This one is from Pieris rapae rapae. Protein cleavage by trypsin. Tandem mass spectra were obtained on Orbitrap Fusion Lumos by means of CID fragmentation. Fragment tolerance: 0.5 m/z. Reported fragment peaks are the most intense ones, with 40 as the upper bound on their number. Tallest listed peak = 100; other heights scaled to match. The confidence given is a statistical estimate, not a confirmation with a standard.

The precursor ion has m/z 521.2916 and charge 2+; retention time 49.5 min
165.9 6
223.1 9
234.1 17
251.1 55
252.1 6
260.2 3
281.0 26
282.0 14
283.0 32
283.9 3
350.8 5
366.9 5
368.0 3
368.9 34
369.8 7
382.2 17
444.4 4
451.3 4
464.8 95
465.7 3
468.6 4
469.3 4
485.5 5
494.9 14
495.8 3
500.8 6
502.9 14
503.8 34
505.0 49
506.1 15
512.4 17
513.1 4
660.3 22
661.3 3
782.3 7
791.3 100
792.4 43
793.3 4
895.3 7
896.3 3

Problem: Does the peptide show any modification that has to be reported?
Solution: No modifications to list.

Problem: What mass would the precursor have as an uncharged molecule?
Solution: In daltons, 1040.569, from (m/z − 1.00728) × 2.

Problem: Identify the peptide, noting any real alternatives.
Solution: IHMSEAILK
Assignment confidence: 99%
Alternative assignments: n/a

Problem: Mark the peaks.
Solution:
ion	m/z
a2	223.1
b2-NH3	234.1
b2	251.1
y2	260.2
b3	382.2
y4	444.4
b4-H2O	451.3
y8^2	464.8
precursor-H2O^2	512.4
y6	660.3
y6+i	661.3
b7	782.3
y7	791.3
y7+i	792.4
b8	895.3
b8+i	896.3

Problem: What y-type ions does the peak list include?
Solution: y2, y4, y6, y7 and y8.

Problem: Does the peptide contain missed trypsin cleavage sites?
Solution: There are none.